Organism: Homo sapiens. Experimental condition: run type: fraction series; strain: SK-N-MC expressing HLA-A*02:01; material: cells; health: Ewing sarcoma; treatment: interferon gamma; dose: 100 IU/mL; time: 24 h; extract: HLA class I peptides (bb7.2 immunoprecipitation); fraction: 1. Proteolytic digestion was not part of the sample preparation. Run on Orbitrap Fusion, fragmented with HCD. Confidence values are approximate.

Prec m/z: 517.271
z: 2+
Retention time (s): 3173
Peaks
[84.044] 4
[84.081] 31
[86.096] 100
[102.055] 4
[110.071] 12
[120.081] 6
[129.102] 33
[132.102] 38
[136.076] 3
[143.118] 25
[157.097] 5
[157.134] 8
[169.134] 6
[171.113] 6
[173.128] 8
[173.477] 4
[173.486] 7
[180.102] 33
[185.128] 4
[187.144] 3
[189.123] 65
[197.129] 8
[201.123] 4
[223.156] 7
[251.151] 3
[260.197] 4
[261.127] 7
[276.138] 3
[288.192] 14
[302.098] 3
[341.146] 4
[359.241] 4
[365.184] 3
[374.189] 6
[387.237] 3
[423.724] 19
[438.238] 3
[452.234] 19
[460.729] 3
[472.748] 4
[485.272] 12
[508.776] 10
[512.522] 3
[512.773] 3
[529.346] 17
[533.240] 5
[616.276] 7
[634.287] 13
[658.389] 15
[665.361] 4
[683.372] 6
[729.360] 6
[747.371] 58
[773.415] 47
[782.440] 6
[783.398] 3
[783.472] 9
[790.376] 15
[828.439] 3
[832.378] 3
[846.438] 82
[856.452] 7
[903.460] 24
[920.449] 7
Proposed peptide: LM[+15.9949]DEGLRLA, almost certain
Modified residues: oxidation on M2; Molecular formula: C43H76N12O15S; Calculated mass: 1032.5274 Da; Explained intensity: 27%; Cleavages seen: 6 of 8; Protein match: NGFI-A-binding protein 2 (NAB2, Q15742); Species: Homo sapiens; Precursor neutral mass: 1032.527 Da; Order not fixed by the main ion series: G5-L6, R7-L8
Peak assignments: y3 +RLA at 359.24 | y5 +GL at 529.35 | y6 +E at 658.39 | y7 +D at 773.42 | y8 +M[+15.9949] at 920.45 | y8^2+ at 460.73 | b2 +LM[+15.9949] at 261.13 | b8^2+ at 472.75 | y2-H2O at 185.13 | y8-CH4SO at 856.45 | b2-CH4SO at 197.13 | precursor-CH4SO^2+ at 485.27 | int. DEG at 302.10 | imm. E-H2O at 84.04 | imm. L/I at 86.10 | imm. E at 102.06
Apparently also in the isolation window: KM[+15.9949]QETLVGL [z=2] - y1 at 132.10 | y2 at 189.12 | b2 at 276.14 | y3 at 288.19 | b4 at 533.24 | b5 at 634.29 | b6 at 747.37 | b7 at 846.44 | b8 at 903.46